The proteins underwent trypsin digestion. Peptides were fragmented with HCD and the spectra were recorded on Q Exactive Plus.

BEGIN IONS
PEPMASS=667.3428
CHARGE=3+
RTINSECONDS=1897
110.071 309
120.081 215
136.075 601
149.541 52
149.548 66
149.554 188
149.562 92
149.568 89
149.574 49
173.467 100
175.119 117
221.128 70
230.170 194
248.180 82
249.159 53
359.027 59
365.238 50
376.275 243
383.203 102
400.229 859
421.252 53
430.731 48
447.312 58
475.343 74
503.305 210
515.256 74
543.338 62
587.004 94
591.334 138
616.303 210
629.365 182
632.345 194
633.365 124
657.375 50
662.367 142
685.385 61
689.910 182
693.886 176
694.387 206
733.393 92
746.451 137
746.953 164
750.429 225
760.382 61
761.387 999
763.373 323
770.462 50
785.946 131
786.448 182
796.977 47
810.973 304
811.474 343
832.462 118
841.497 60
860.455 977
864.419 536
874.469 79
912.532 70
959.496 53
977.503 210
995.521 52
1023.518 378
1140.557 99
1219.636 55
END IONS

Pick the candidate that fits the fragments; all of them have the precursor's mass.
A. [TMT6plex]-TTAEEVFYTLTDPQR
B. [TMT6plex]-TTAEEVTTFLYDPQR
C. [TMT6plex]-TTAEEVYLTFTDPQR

Answer: C
Matched b and y fragment ions: 9 for A, 8 for B and 13 for C.

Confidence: 0.99
Peak identities:
120.081: imm. F
136.075: imm. Y
175.119: y1
230.170: intact tag
383.203: y3-NH3
400.229: y3
503.305: b3
515.256: y4
616.303: y5
632.345: b4
733.393: a5
761.387: b5
763.373: y6
832.462: a6
860.455: b6
864.419: y7
959.496: y8-H2O
977.503: y8
995.521: a7
1023.518: b7
1140.557: y9
1219.636: b9-H2O